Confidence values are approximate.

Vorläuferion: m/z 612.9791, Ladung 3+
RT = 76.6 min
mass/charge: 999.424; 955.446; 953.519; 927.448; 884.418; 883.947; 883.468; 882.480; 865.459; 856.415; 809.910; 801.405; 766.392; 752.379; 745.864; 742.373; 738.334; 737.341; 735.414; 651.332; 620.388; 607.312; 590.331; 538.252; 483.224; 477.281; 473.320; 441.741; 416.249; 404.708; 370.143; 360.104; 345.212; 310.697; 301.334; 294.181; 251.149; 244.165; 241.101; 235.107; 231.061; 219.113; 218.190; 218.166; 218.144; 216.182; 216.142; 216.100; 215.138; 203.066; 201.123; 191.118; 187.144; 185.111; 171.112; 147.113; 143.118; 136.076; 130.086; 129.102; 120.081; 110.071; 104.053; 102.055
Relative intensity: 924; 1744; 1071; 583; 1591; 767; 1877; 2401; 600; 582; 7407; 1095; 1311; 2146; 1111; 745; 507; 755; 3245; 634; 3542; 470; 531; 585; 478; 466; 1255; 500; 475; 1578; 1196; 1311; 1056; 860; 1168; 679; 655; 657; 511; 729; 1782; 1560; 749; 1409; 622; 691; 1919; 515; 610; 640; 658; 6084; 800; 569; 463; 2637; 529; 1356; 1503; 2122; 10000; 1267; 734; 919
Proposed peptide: AFSYRQMAFDFARVK
Chance of being right: 99%
Calculated monoisotopic mass: 1835.9141 Da | Share of listed intensity explained: 58% | From protein: Clathrin coat assembly protein AP180 (Snap91, Q61548) | Neutral mass: 1835.915 Da
Fragment matches: 147.11 y_1, 473.32 y_4, 620.39 y_5, 310.70 y_5^2, 735.41 y_6, 882.48 y_7, 441.74 y_7^2, 953.52 y_8, 766.39 y_12^2, 809.91 y_13^2, 219.11 b_2, 955.45 b_8, 129.10 y_1-H2O, 130.09 y_1-NH3, 865.46 y_7-NH3, 801.41 y_13-NH3^2, 191.12 a_2, 927.45 a_8, 235.11 internal FS, 104.05 immonium M, 120.08 immonium F, 136.08 immonium Y

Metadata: The sample comes from Mus musculus. Brain regions lysed in SDS; MED FASP digestion with LysC then trypsin without cysteine alkylation; LC-MS/MS on Q Exactive HF; MaxQuant analysis with total protein approach quantification. Sample details: strain: C57BL/10J; extract: SDS lysate, MED FASP LysC and trypsin digest. The digest was prepared with trypsin. Instrument: Q Exactive HF, HCD.